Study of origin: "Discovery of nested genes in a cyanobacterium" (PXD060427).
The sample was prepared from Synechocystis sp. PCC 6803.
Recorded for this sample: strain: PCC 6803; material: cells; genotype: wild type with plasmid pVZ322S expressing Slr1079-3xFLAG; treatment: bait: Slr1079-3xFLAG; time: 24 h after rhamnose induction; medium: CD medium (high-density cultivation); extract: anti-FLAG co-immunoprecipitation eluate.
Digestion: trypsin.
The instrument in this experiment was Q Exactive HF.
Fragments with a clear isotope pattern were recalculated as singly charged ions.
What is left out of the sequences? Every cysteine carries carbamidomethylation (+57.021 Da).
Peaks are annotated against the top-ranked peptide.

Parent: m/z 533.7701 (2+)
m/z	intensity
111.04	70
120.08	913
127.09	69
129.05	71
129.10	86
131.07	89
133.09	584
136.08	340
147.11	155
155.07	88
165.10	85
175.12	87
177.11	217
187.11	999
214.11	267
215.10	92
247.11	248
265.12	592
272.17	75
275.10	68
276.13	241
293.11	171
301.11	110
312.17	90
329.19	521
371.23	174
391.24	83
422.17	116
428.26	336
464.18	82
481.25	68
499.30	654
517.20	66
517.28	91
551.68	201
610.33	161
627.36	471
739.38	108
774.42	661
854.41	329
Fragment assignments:
mz,ion
120.08,F immonium
136.08,Y immonium
175.12,y1
265.12,a2
272.17,y2
275.10,b2-H2O
276.13,internal FQ
293.11,b2
312.17,y3-NH3
329.19,y3
422.17,b3-H2O
428.26,y4
499.30,y5
610.33,y6-NH3
627.36,y6
774.42,y7
Assignment: EYFQAVGPR
Assignment confidence: 99%
Monoisotopic mass: 1065.5243 Da
Error: +1.2 ppm
Explained intensity: 55%
Protein match: Sll1785 protein (sll1785, P73600)
Location: 183-191
Residues whose order the peaks leave open: E1-Y2